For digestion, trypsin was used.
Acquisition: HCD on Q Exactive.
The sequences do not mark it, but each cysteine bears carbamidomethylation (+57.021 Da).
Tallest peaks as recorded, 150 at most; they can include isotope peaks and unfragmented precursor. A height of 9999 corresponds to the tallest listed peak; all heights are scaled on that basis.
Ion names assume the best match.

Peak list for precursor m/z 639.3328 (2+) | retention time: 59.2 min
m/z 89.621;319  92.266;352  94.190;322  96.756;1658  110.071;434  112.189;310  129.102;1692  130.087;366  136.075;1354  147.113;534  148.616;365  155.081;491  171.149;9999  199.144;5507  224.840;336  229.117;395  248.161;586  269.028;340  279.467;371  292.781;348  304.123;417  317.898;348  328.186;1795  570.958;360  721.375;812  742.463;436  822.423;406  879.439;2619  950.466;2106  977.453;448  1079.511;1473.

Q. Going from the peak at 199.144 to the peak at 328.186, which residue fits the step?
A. The gap amounts to 129.042; the matching residue is glutamate (E) at residue mass 129.043.

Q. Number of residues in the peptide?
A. Peptide length = 13 residues.

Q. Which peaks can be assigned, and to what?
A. 147.113 (y1), 248.161 (y2), 721.375 (y7), 822.423 (y8), 879.439 (y9), 950.466 (y10), 1079.511 (y11), 199.144 (b2), 328.186 (b3), 129.102 (y1-H2O), 130.087 (y1-NH3), 171.149 (a2), 229.117 (int VE)

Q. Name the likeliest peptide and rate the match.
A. VVEAGTGSVTETK 99%

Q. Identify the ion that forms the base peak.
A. The ion a2 accounts for m/z 171.149: the first 2 residues (VV), charge 1+, minus CO.

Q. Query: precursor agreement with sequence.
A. The error is 0.0 ppm relative to the theoretical m/z of 639.3328.

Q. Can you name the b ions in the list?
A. b2 and b3.

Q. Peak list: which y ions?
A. y1, y2, y7, y8, y9, y10 and y11.